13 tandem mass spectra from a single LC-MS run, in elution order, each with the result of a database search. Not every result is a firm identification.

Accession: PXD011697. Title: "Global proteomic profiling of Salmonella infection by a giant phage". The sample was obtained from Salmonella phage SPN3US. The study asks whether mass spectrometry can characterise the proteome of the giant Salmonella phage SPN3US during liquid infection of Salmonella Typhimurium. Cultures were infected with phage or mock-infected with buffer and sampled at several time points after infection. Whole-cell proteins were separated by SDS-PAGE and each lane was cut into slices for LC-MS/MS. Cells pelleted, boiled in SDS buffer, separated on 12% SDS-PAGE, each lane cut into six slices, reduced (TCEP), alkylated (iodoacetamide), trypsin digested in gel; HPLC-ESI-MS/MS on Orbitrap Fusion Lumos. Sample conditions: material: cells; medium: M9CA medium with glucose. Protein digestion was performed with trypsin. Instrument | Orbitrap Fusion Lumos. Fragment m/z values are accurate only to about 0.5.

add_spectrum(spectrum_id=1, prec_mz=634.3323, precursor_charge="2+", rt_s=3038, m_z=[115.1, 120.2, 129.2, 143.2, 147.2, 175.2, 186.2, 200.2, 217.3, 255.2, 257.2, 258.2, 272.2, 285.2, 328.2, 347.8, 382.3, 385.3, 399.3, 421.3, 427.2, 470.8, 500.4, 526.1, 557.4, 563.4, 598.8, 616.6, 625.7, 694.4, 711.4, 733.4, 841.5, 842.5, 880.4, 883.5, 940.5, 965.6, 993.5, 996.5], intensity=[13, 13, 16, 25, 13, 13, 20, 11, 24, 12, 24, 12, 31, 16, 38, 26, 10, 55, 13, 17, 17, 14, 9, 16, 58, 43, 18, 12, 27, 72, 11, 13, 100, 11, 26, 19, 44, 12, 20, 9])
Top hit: AAGQVFHGDIPR, 99%
Bonds covered: 11 of 11
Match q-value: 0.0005
Residues whose order the peaks leave open: none
Fragment assignments: y7 at 841.5, y6 at 694.4, y5 at 557.4, y3 at 385.3, y8 at 940.5, y10²⁺ at 563.4, b4 at 328.2, y2 at 272.2, precursor-H2O²⁺ at 625.7, b2 at 143.2, b9 at 883.5, y11²⁺ at 598.8, b5 at 427.2, y7²⁺ at 421.3, y8²⁺ at 470.8, a5 at 399.3, immonium F at 120.2, y1 at 175.2, a2 at 115.1, y2-NH3 at 255.2, y7 iso1 at 842.5, b3 at 200.2, b7 at 711.4, y4 at 500.4, b10 at 996.5

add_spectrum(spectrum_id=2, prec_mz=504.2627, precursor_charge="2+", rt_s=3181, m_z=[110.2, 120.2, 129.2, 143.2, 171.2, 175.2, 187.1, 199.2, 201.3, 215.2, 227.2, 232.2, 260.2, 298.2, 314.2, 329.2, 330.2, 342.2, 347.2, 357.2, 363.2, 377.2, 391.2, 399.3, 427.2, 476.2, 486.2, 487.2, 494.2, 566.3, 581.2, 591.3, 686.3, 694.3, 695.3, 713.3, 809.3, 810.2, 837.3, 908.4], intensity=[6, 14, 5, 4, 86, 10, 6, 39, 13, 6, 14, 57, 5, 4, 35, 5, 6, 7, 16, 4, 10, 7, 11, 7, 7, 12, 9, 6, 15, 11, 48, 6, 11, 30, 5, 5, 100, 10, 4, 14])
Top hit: VVDISFN(deam)GR, 99%
Bonds covered: 8 of 8
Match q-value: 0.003
Taxon: Salmonella phage
Residues whose order the peaks leave open: none
Fragment assignments: y7 at 809.3, a2 at 171.2, y2 at 232.2, y5 at 581.2, b2 at 199.2, b3 at 314.2, y6 at 694.3, y3 at 347.2, y4 at 494.2, y8 at 908.4, immonium F at 120.2, y1 at 175.2, y7 iso1 at 810.2, a4 at 399.3, b4 at 427.2, y3-NH3 at 330.2, y2-NH3 at 215.2, y3-H2O at 329.2, y6 iso1 at 695.3

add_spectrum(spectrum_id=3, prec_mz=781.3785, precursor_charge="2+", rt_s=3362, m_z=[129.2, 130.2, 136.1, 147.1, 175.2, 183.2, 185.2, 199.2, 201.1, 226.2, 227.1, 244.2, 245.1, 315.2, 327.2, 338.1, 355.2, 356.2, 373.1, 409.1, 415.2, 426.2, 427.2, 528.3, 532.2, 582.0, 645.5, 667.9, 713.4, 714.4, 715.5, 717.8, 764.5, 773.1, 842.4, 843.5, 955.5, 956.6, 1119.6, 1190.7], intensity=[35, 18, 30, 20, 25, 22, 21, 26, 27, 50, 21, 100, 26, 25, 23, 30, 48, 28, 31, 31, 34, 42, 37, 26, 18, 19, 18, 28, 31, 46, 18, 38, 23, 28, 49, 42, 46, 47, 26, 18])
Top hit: ENEAYLQGQ(deam)LGNPK, 55%; ENEAYLQ(deam)GQLGNPK, 45%
Positional isomers that this scan does not fully resolve.
Fragment assignments (best match): y2 at 244.2, y2-H2O at 226.2, y8 at 842.4, b3-H2O at 355.2, y7 at 714.4, y9 at 955.5, b4-H2O at 426.2, y1-H2O at 129.2, y4 at 415.2, b3 at 373.1, immonium Y at 136.1, a10 at 1119.6, y5 at 528.3, y1 at 147.1, y7 iso1 at 715.5

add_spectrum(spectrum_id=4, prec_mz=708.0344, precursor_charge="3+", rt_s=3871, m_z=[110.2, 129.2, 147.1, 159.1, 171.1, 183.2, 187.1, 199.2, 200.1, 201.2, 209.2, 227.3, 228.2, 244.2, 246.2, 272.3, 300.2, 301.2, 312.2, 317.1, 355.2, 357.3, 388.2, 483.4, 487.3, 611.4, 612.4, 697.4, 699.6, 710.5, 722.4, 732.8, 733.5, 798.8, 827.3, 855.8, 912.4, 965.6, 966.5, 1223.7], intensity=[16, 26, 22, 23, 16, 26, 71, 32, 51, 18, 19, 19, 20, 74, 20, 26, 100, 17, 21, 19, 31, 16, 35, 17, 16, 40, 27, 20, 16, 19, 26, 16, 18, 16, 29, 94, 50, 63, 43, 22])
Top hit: GEILGGMAAVEQ(deam)PEKPAAQPK, 85%; GEILGGMAAVEQPEKPAAQ(deam)PK, 5%
Positional isomers that this scan does not fully resolve.
Bonds covered: 12 of 20
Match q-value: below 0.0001
Residues whose order the peaks leave open: G1-E2, A9-V10, E11-Q12, P13-K15, P16-Q19
Fragment assignments (best match): b3 at 300.2, y17²⁺ at 855.8, y2 at 244.2, b2 at 187.1, y9 at 965.6, y18²⁺ at 912.4, y9 iso1 at 966.5, y6 at 611.4, y3-NH3 at 355.2, y16²⁺ at 827.3, y1-H2O at 129.2, a3 at 272.3, y7-NH3 at 722.4, a2 at 159.1, y11 at 1223.7, y1 at 147.1, y13²⁺ at 697.4, y9²⁺ at 483.4, y14²⁺ at 732.8, y15²⁺ at 798.8

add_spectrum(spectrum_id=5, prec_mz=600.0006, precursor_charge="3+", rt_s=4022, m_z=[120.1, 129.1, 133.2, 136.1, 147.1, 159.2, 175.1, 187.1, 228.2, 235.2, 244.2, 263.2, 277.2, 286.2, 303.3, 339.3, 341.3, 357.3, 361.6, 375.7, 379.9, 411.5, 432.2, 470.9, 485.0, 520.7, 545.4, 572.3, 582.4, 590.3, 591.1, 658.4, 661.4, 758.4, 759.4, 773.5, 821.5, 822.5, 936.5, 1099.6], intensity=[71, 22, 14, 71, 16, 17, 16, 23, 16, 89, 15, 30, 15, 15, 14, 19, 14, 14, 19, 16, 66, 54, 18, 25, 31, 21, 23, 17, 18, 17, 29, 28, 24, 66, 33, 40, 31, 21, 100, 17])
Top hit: FHRPVIAFAPAGDGTLK selected as M+1, 99%
Bonds covered: 7 of 16
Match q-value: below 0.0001
Residues whose order the peaks leave open: F1-I6, G12-L16
Fragment assignments: immonium F at 120.1, y8 at 758.4, y8²⁺ at 379.9, b7²⁺ at 411.5, y8 iso1 at 759.4, b7 at 821.5, b8²⁺ at 485.0, y7 at 661.4, y1-H2O at 129.1, b9²⁺ at 520.7, y6 at 590.3, y1 at 147.1, b6²⁺ at 375.7

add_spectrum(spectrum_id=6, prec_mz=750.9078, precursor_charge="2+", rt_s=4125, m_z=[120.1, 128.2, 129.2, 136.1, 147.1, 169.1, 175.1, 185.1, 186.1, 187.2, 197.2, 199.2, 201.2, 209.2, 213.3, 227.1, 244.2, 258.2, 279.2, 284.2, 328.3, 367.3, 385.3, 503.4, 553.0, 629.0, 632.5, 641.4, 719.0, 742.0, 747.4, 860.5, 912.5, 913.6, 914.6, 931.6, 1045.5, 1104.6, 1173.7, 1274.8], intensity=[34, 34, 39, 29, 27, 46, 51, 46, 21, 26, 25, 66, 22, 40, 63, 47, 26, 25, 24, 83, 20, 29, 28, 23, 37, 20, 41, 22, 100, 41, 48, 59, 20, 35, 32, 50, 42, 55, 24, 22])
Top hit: (ac)-LATGANALDTATAIR, 70%; another sequence or form, 30%
Fragment assignments: a2 at 199.2, y8 at 860.5, y1 at 175.1, y9 at 931.6, y7 at 747.4, b2 at 227.1, y10 at 1045.5, precursor-H2O²⁺ at 742.0, y6 at 632.5, b2-H2O at 209.2, a1 at 128.2, b4-H2O at 367.3, b4 at 385.3, y12 at 1173.7, y13 at 1274.8, b7 at 641.4, b3 at 328.3, y13-H2O²⁺ at 629.0

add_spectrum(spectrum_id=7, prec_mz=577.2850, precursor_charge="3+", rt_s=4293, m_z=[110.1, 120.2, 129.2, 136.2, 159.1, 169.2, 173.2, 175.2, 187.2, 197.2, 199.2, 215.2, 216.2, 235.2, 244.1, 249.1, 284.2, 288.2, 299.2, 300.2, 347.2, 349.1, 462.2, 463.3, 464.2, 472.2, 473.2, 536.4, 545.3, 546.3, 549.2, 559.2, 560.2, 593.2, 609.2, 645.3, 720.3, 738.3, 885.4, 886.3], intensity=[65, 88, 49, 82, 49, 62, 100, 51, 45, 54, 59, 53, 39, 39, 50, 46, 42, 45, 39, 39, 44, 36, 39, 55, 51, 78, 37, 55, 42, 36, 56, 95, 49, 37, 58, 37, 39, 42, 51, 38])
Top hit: DGASTLLWFEHPAER selected as M+1, 99%
Bonds covered: 9 of 14
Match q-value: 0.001
Residues whose order the peaks leave open: D1-G2, S4-L6, P12-E14
Fragment assignments: b2 at 173.2, immonium F at 120.2, y4 at 472.2, immonium H at 110.1, y5 at 609.2, y8²⁺ at 536.4, y7 at 885.4, y1 at 175.2, b3 at 244.1, immonium W at 159.1, b6 at 545.3, y6 at 738.3, y9²⁺ at 593.2

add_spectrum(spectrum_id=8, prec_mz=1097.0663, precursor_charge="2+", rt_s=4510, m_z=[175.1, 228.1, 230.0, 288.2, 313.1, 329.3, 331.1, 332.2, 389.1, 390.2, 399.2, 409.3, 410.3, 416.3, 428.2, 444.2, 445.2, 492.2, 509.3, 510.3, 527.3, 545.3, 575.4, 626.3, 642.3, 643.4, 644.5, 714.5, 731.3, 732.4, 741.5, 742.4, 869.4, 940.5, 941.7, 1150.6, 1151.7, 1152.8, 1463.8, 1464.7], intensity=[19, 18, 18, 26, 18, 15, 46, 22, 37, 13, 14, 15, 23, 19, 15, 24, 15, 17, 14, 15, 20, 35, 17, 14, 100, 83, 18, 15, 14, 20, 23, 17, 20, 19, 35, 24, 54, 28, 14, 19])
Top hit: TN(deam)NLTADPTNPLAQVPAGEIR, 65%; TNN(deam)LTADPTNPLAQVPAGEIR, 35%
Positional isomers that this scan does not fully resolve.
Fragment assignments (best match): y6 at 642.3, b3 at 331.1, y5 or b5 at 545.3, y2 at 288.2, b4 at 444.2, y11 at 1150.6, y7 at 741.5, y14²⁺ at 732.4, y8 at 869.4, b5-H2O or y5-H2O at 527.3, y9 at 940.5, y1 at 175.1, a4 at 416.3, b3-H2O at 313.1, b7 at 731.3, y3-H2O at 399.2

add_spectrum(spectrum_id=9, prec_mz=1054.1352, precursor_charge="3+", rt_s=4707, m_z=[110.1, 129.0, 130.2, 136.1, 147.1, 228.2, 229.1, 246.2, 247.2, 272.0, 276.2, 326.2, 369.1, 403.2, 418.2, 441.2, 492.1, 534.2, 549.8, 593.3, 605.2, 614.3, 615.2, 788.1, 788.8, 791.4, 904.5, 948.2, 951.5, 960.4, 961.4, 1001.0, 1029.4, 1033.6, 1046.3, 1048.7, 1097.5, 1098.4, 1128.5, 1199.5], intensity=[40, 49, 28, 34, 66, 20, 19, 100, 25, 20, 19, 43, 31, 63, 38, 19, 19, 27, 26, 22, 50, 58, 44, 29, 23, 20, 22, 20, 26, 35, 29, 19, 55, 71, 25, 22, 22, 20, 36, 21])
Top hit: C(pyrocam)MQMAM(ox)HGVDTPIDYLNSHGTSTPVGDVK, 40%; another sequence or form, 60%
Fragment assignments: y2 at 246.2, y1 at 147.1, b3 at 403.2, y6 at 614.3, b5 at 605.2, y1-H2O at 129.0, immonium H at 110.1, y4 at 418.2, y10 at 960.4, immonium Y at 136.1, y15²⁺ at 788.1, b4 at 534.2, y11 at 1097.5, y2-H2O at 228.2, y19²⁺ at 1001.0

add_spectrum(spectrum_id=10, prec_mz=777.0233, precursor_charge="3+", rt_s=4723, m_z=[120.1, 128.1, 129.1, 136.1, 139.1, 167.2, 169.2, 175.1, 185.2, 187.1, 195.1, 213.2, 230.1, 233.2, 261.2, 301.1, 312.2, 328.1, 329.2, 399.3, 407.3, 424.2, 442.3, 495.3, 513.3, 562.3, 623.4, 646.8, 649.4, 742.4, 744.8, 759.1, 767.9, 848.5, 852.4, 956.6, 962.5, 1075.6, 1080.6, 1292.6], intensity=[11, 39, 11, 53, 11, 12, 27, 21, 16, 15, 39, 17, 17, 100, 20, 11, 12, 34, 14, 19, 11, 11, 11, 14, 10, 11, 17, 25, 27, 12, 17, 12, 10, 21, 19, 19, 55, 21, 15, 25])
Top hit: (ac)-LGDNANDVYSYLNAQSYSHR, 85%; another sequence or form, 15%
Bonds covered: 14 of 19
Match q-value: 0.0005
Taxon: Salmonella phage
Residues whose order the peaks leave open: L1-G2, N6-D7, Y9-Y11, A14-Q15
Fragment assignments: y8 at 962.5, immonium Y at 136.1, a1 at 128.1, b2-H2O at 195.1, b3 at 328.1, y5 at 649.4, y7 at 848.5, y1 at 175.1, y9 at 1075.6, y3 at 399.3, b2 at 213.2, y12²⁺ at 744.8, a2 at 185.2, b5-H2O at 495.3, b7 at 742.4, y2 at 312.2, y4 at 562.3, b4-H2O at 424.2, b4 at 442.3, b14-H2O²⁺ at 767.9, b5 at 513.3

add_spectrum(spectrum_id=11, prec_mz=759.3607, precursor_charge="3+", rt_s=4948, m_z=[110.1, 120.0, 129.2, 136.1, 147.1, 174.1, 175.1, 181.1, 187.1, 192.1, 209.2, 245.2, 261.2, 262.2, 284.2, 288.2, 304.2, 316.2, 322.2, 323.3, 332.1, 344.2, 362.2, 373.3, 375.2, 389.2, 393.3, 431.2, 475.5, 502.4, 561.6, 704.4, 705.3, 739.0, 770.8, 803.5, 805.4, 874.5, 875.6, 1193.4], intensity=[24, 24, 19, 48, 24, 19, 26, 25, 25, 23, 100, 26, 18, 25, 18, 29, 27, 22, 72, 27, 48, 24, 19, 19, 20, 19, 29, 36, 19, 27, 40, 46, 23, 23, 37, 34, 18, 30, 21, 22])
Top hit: LW(diox)VASTDYTGEM(ox)AVSDEILK, 40%; another sequence or form, 60%
Fragment assignments: b2 at 332.1, immonium Y at 136.1, y6 at 704.4, b3 at 431.2, y7 at 803.5, y8 at 874.5, y4 at 502.4, a2 at 304.2, y3²⁺ at 187.1, y1 at 147.1, y6 iso1 at 705.3, y8 iso1 at 875.6, y1-H2O at 129.2, y3 at 373.3, b7 at 805.4

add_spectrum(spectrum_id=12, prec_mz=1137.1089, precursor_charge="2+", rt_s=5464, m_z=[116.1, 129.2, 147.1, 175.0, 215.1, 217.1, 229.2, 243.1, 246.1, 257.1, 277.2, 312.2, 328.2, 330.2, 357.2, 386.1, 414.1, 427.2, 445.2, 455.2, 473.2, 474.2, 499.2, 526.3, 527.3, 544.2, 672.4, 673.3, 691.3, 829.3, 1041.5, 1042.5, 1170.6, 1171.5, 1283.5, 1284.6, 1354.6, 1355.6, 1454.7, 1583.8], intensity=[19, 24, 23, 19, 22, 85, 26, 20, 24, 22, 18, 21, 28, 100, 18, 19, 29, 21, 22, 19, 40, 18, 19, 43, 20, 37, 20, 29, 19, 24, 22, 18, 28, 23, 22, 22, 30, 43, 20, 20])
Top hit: SELE(me)AFEVALENVRPTVEVK, 90%
Bonds covered: 12 of 19
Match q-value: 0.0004
Residues whose order the peaks leave open: S1-E2, E7-V8, N12-R14, P15-E18
Fragment assignments: b3 at 330.2, b2 at 217.1, b5-H2O at 526.3, b4 at 473.2, b5 at 544.2, y12 at 1354.6, b6-H2O at 673.3, y10 at 1170.6, y2-NH3 at 229.2, y2 at 246.1, y10 iso1 at 1171.5, y1 at 147.1, y9 at 1041.5, a4 at 445.2, y11 at 1283.5, b3-H2O at 312.2, b14-H2O at 1583.8, b5-H2O iso1 at 527.3, y6 at 672.4, b6 at 691.3, b4-H2O at 455.2, y3-H2O at 357.2, y9 iso1 at 1042.5

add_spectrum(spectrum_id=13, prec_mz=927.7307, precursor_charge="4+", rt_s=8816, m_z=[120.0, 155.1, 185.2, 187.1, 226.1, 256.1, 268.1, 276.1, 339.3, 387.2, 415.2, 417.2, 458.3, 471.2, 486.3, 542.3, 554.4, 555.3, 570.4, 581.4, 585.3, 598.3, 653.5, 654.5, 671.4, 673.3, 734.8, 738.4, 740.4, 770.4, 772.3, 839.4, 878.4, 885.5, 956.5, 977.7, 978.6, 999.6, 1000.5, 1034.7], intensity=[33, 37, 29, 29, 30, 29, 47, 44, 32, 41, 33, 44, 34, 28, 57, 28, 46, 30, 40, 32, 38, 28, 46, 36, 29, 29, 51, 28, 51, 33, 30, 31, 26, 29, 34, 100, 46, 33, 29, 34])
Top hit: VTGQALTVNEQGEDVVIPGLFAVGEIAC(cam)VSVHGANR selected as M+1, 80%; VTGQ(deam)ALTVNEQGEDVVIPGLFAVGEIAC(cam)VSVHGANR, 5%; another sequence or form, 15%
The extra dalton could be deamidation or an isotope peak.
Fragment assignments (best match): y19²⁺ at 977.7, y7 at 740.4, y5 at 554.4, y6 at 653.5, y4 at 417.2, b6 at 570.4, b8 at 770.4, y9 at 999.6, immonium F at 120.0, y8 at 839.4, b7 at 671.4